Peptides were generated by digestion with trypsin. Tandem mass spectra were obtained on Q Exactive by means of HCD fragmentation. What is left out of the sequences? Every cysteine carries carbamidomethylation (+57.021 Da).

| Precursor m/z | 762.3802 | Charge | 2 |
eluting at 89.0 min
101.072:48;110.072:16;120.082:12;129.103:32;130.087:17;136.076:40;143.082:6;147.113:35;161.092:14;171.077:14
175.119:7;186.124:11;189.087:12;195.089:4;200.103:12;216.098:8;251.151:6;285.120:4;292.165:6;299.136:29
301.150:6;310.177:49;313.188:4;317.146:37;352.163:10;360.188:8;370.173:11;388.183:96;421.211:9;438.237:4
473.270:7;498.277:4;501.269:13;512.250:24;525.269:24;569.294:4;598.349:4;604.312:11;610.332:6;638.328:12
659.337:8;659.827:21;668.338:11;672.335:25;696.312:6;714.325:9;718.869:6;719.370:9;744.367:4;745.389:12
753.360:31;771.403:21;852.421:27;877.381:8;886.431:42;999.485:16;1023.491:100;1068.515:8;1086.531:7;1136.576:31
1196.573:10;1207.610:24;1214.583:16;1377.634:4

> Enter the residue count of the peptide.
It contains 13 residues.

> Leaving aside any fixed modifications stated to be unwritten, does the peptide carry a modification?
None to report.

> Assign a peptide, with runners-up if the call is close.
STQAIHDVFSQYK [secure, 99%]

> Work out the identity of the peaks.
- 101.072: Q immonium
- 110.072: H immonium
- 120.082: F immonium
- 129.103: y1-H2O
- 130.087: y1-NH3
- 136.076: Y immonium
- 147.113: y1
- 161.092: a2
- 171.077: b2-H2O
- 189.087: b2
- 200.103: internal QA
- 216.098: internal SQ
- 251.151: internal IH
- 292.165: y2-H2O
- 299.136: b3-H2O
- 301.150: internal TQA
- 310.177: y2
- 313.188: internal QAI
- 317.146: b3
- 352.163: internal HDV
- 360.188: a4
- 370.173: b4-H2O
- 388.183: b4
- 421.211: y3-NH3
- 438.237: y3
- 473.270: a5
- 501.269: b5
- 512.250: y8++
- 525.269: y4
- 604.312: y10++
- 610.332: a6
- 638.328: b6
- 659.337: y11-H2O++
- 659.827: y11-NH3++
- 668.338: y11++
- 672.335: y5
- 718.869: y12++
- 719.370: y12++ 13C
- 753.360: b7
- 771.403: y6
- 852.421: b8
- 886.431: y7
- 999.485: b9
- 1023.491: y8
- 1068.515: b10-H2O
- 1086.531: b10
- 1136.576: y9
- 1196.573: b11-H2O
- 1207.610: y10
- 1214.583: b11
- 1377.634: b12